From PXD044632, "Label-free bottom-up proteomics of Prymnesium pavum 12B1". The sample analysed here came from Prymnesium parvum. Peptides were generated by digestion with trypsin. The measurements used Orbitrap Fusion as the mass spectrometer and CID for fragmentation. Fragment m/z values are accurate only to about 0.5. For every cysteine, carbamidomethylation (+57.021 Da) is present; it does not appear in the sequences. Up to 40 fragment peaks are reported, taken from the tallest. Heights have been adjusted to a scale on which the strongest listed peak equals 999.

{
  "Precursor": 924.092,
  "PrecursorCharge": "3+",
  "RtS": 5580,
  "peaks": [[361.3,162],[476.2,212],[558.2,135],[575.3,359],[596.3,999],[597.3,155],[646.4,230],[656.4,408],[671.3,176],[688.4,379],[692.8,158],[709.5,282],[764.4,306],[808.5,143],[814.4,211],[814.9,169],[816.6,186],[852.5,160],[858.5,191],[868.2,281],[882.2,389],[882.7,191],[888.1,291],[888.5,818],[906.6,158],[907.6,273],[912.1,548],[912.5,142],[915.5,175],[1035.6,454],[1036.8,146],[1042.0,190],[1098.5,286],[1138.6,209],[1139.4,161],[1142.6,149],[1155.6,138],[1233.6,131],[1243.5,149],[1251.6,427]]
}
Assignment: VAM(+15.99)VHPIAVTPCNMDMEGLINDGNR
Confidence: 90%
Alternative assignments: none
Mods: oxidation on M3
Monoisotopic mass: 2769.2707 Da
Intensity explained: 27%
Bond coverage: 7 of 24
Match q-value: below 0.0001
Observed mass: 2769.254 Da
What each peak is: 575.3 = y5; 688.4 = y6; 858.5 = y8; 1233.6 = y11; 764.4 = b7; 1035.6 = b10; 1042.0 = b19²⁺; 1098.5 = b20²⁺; 1155.6 = b21²⁺; 558.2 = y5-NH3; 671.3 = y6-NH3; 906.6 = a9